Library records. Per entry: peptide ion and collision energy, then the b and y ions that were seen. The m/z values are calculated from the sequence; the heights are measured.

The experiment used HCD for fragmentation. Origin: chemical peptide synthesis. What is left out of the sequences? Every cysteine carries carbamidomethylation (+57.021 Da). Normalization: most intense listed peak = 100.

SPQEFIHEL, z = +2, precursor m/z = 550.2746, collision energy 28
#1 peak 132.102 3 "y1"
#2 peak 185.092 27 "b2"
#3 peak 261.145 5 "y2"
#4 peak 313.151 7 "b3"
#5 peak 329.682 4 "y5++"
#6 peak 398.203 42 "y3"
#7 peak 420.206 17 "b7++"
#8 peak 442.193 12 "b4"
#9 peak 458.232 7 "y7++"
#10 peak 484.727 20 "b8++"
#11 peak 506.759 100 "y8++"
#12 peak 511.287 14 "y4"
#13 peak 589.262 9 "b5"
#14 peak 658.356 23 "y5"
#15 peak 702.346 9 "b6"
#16 peak 787.398 31 "y6"
#17 peak 839.405 5 "b7"
#18 peak 915.457 25 "y7"
#19 peak 968.447 1 "b8"
#20 peak 1012.510 2 "y8"

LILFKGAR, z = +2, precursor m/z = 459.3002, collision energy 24
#1 peak 227.175 44 "b2"
#2 peak 303.178 15 "y3"
#3 peak 340.259 15 "b3"
#4 peak 346.216 74 "y6++"
#5 peak 402.758 26 "y7++"
#6 peak 431.272 22 "y4"
#7 peak 578.341 48 "y5"
#8 peak 691.425 100 "y6"

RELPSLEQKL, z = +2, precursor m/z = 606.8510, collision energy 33
#1 peak 132.102 2 "y1"
#2 peak 260.197 47 "y2"
#3 peak 286.151 8 "b2"
#4 peak 388.255 8 "y3"
#5 peak 399.235 30 "b3"
#6 peak 413.227 4 "b7++"
#7 peak 496.288 3 "b4"
#8 peak 517.298 3 "y4"
#9 peak 541.304 2 "b9++"
#10 peak 583.320 33 "b5"
#11 peak 696.404 52 "b6"
#12 peak 814.467 4 "y7"
#13 peak 825.446 100 "b7"
#14 peak 953.505 62 "b8"
#15 peak 1081.600 3 "b9"

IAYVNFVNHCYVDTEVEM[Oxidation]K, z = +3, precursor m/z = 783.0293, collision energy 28
#1 peak 147.113 7 "y1"
#2 peak 185.128 77 "b2"
#3 peak 294.148 26 "y2"
#4 peak 348.192 58 "b3"
#5 peak 423.191 16 "y3"
#6 peak 447.260 8 "b4"
#7 peak 522.259 18 "y4"
#8 peak 561.303 3 "b5"
#9 peak 609.790 2 "b10++"
#10 peak 651.302 9 "y5"
#11 peak 708.372 3 "b6"
#12 peak 713.802 12 "y11++"
#13 peak 752.349 26 "y6"
#14 peak 770.824 16 "y12++"
#15 peak 820.358 23 "y13++"
#16 peak 867.376 34 "y7"
#17 peak 893.892 29 "y14++"
#18 peak 950.914 100 "y15++"
#19 peak 966.445 16 "y8"
#20 peak 1000.448 61 "y16++"
#21 peak 1081.980 91 "y17++"
#22 peak 1117.498 53 "y18++"
#23 peak 1129.508 9 "y9"
#24 peak 1289.539 10 "y10"
#25 peak 1381.636 1 "b11"
#26 peak 1426.598 4 "y11"
#27 peak 1540.641 6 "y12"

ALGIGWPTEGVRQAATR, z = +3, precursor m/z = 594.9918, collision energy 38
#1 peak 175.119 21 "y1"
#2 peak 185.128 27 "b2"
#3 peak 242.150 33 "b3"
#4 peak 276.167 1 "y2"
#5 peak 347.204 2 "y3"
#6 peak 418.241 3 "y4"
#7 peak 429.749 22 "y8++"
#8 peak 494.270 4 "y9++"
#9 peak 544.794 5 "y10++"
#10 peak 546.299 7 "y5"
#11 peak 593.320 92 "y11++"
#12 peak 686.360 21 "y12++"
#13 peak 714.871 100 "y13++"
#14 peak 771.413 8 "y14++"
#15 peak 799.924 57 "y15++"
#16 peak 858.490 1 "y8"
#17 peak 1185.633 4 "y11"

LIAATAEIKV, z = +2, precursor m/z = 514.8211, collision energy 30
#1 peak 118.086 16 "y1"
#2 peak 227.175 46 "b2"
#3 peak 246.181 15 "y2"
#4 peak 298.213 50 "b3"
#5 peak 359.265 6 "y3"
#6 peak 488.308 4 "y4"
#7 peak 559.345 6 "y5"
#8 peak 660.393 11 "y6"
#9 peak 670.377 3 "b7"
#10 peak 731.430 16 "y7"
#11 peak 802.467 100 "y8"
#12 peak 915.551 12 "y9"

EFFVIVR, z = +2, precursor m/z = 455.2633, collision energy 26
#1 peak 175.119 17 "y1"
#2 peak 243.674 2 "y4++"
#3 peak 274.187 31 "y2"
#4 peak 277.118 15 "b2"
#5 peak 317.208 11 "y5++"
#6 peak 387.271 100 "y3"
#7 peak 424.187 4 "b3"
#8 peak 486.340 55 "y4"
#9 peak 633.408 52 "y5"
#10 peak 780.477 2 "y6"

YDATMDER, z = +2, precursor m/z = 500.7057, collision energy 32
#1 peak 175.119 15 "y1"
#2 peak 279.098 59 "b2"
#3 peak 304.162 72 "y2"
#4 peak 326.142 2 "y5++"
#5 peak 350.135 9 "b3"
#6 peak 419.188 12 "y3"
#7 peak 451.182 2 "b4"
#8 peak 550.229 29 "y4"
#9 peak 651.277 46 "y5"
#10 peak 722.314 100 "y6"
#11 peak 837.341 65 "y7"

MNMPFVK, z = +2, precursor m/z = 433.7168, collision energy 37
#1 peak 147.113 48 "y1"
#2 peak 245.655 4 "y4++"
#3 peak 246.091 61 "b2"
#4 peak 246.181 63 "y2"
#5 peak 377.131 1 "b3"
#6 peak 393.250 25 "y3"
#7 peak 474.184 1 "b4"
#8 peak 490.302 100 "y4"
#9 peak 621.343 16 "y5"
#10 peak 735.386 12 "y6"

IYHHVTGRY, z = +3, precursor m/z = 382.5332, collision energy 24
#1 peak 276.140 2 "b4++"
#2 peak 277.155 4 "b2"
#3 peak 298.164 1 "y5++"
#4 peak 325.674 2 "b5++"
#5 peak 366.693 14 "y6++"
#6 peak 395.204 3 "y3"
#7 peak 414.214 3 "b3"
#8 peak 435.222 70 "y7++"
#9 peak 496.251 17 "y4"
#10 peak 516.754 100 "y8++"
#11 peak 551.273 6 "b4"
#12 peak 595.320 10 "y5"
#13 peak 732.379 20 "y6"